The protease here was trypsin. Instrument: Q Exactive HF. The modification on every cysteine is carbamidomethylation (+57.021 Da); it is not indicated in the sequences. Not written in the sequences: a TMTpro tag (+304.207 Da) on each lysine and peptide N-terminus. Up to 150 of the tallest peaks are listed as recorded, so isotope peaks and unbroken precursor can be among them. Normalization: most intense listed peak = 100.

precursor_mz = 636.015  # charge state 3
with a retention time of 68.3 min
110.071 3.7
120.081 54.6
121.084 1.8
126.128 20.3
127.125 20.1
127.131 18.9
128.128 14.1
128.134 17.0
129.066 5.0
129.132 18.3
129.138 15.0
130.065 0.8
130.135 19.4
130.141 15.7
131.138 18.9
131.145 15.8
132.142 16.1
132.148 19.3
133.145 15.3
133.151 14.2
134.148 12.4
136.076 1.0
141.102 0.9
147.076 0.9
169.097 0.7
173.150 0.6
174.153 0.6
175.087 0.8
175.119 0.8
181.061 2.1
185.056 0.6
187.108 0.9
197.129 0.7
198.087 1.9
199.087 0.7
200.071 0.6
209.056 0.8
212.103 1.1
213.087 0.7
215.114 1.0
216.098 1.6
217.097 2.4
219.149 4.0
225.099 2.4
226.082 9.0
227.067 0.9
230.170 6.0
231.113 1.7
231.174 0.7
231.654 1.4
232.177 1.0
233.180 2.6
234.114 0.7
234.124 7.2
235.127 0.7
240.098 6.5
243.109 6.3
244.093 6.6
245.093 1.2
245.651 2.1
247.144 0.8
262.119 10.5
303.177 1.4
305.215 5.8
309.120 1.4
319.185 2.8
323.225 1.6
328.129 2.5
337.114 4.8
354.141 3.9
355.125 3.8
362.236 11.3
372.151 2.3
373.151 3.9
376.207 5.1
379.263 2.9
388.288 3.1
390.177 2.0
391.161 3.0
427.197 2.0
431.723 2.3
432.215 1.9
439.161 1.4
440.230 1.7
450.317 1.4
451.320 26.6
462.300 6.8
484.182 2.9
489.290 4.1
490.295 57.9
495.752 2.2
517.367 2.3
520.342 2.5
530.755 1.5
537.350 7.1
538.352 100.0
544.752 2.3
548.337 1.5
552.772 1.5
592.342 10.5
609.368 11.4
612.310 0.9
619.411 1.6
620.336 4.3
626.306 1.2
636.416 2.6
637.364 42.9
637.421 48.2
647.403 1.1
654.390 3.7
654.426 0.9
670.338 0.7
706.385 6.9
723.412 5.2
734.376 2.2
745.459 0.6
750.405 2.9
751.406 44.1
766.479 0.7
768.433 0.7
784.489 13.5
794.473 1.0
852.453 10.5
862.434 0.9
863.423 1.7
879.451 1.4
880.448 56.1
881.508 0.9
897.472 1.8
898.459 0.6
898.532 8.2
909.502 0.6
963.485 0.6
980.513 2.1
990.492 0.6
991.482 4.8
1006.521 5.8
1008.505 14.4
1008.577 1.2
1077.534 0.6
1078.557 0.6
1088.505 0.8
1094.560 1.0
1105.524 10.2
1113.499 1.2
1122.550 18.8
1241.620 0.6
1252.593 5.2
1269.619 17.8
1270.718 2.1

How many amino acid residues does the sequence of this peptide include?
Residue count: 11.

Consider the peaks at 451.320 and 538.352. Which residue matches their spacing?
The residue mass of serine (S) is 87.032, which matches the gap of 87.032.

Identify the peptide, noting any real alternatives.
GQFNEQNFVSK (confidence 99%)

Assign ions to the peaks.
y1 +K	451.32
y2 +S	538.35
y4 +FV	784.49
y5 +N	898.53
b1 +G	362.24
b2 +Q	490.30
b4 +FN	751.41
b5 +E	880.45
b6 +Q	1008.51
b7 +N	1122.55
b8 +F	1269.62
y2-18	520.34
y3-18	619.41
y4-18	766.48
y5-17	881.51
y6-18	1008.58
b3-17	620.34
b4-17	734.38
b5-18	862.43
b5-17	863.42
b6-18	990.49
b6-17	991.48
b7-17	1105.52
b8-17	1252.59
a2	462.30
a3	609.37
a4	723.41
a5	852.45
a6	980.51
a7	1094.56
a8	1241.62
internal VS-18	169.10
internal VS	187.11
internal QN-28	215.11
internal NE-28	216.10
internal FV-28	219.15
internal NE-18	226.08
internal FN-28	234.12
internal QN	243.11
internal NE	244.09
internal FV	247.14
internal FN	262.12
internal NEQ-18	354.14
internal NEQ	372.15
internal FNE-18	373.15
internal QFN	390.18
internal FNE	391.16
F immonium	120.08
cleaved tag	305.22
tag reporter	126.13
tag reporter	127.13
tag reporter	127.13
tag reporter	128.13
tag reporter	128.13
tag reporter	129.13
tag reporter	129.14
tag reporter	130.14
tag reporter	130.14
tag reporter	131.14
tag reporter	131.15
tag reporter	132.14
tag reporter	132.15
tag reporter	133.15
tag reporter	133.15
tag reporter	134.15
F immonium isotope	121.08
internal FN-28 isotope	235.13

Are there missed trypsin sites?
Missed sites: 0.

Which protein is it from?
3-oxoacyl-[acyl-carrier-protein] synthase, mitochondrial (Oxsm, G3V6R7), residues 96 to 106.